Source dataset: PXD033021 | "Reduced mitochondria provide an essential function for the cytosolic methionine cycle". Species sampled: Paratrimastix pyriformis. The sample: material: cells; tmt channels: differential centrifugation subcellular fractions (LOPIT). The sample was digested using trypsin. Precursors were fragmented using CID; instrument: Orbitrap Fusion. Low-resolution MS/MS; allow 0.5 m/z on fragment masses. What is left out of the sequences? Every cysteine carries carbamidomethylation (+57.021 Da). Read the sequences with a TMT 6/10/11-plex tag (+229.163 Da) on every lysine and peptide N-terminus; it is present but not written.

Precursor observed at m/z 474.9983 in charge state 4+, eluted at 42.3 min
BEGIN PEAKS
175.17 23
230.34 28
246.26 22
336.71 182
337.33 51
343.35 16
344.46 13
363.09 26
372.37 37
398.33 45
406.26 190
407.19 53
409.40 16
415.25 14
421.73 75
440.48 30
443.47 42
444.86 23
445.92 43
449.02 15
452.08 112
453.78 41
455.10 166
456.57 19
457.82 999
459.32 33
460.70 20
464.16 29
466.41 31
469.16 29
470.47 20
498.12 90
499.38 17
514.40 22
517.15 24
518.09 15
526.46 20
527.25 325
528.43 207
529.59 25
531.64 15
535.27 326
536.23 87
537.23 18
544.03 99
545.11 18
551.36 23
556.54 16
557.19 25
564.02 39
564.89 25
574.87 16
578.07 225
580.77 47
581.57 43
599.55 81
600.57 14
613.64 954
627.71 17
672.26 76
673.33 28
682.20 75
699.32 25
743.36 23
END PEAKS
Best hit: PAEQRPFVAHECAR (99%)
Molecular formula: C79[13C]4H130N25[15N]O23S
Calculated monoisotopic mass: 1895.9627 Da
Backbone bonds with an ion: 10 of 13
Source protein: Protein kinase domain-containing protein (PAPYR_9454, A0ABQ8U8A8)
Taxon: Paratrimastix pyriformis
Measured neutral mass: 1895.964 Da
Residues the ladder does not order: P1-A2, Q4-R5, P6-F7
Interpreted peaks:
BEGIN PEAKS
175.17 23 (y_1)
230.34 28 (unassigned)
246.26 22 (y_2)
336.71 182 (y_5^2)
337.33 51 (unassigned)
343.35 16 (unassigned)
344.46 13 (unassigned)
363.09 26 (unassigned)
372.37 37 (unassigned)
398.33 45 (b_2)
406.26 190 (y_3)
407.19 53 (y_3 13C)
409.40 16 (unassigned)
415.25 14 (unassigned)
421.73 75 (y_7^2)
440.48 30 (unassigned)
443.47 42 (unassigned)
444.86 23 (unassigned)
445.92 43 (unassigned)
449.02 15 (unassigned)
452.08 112 (unassigned)
453.78 41 (unassigned)
455.10 166 (b_10^3 or b_6^2)
456.57 19 (unassigned)
457.82 999 (y_11^3)
459.32 33 (unassigned)
460.70 20 (unassigned)
464.16 29 (unassigned)
466.41 31 (unassigned)
469.16 29 (unassigned)
470.47 20 (unassigned)
498.12 90 (b_11^3)
499.38 17 (unassigned)
514.40 22 (unassigned)
517.15 24 (unassigned)
518.09 15 (unassigned)
526.46 20 (unassigned)
527.25 325 (b_3)
528.43 207 (unassigned)
529.59 25 (unassigned)
531.64 15 (unassigned)
535.27 326 (y_4)
536.23 87 (y_4 13C)
537.23 18 (unassigned)
544.03 99 (y_9^2)
545.11 18 (unassigned)
551.36 23 (unassigned)
556.54 16 (unassigned)
557.19 25 (unassigned)
564.02 39 (unassigned)
564.89 25 (unassigned)
574.87 16 (unassigned)
578.07 225 (b_8^2)
580.77 47 (unassigned)
581.57 43 (unassigned)
599.55 81 (unassigned)
600.57 14 (unassigned)
613.64 954 (b_9^2)
627.71 17 (unassigned)
672.26 76 (y_5)
673.33 28 (y_5 13C)
682.20 75 (unassigned)
699.32 25 (unassigned)
743.36 23 (y_6)
END PEAKS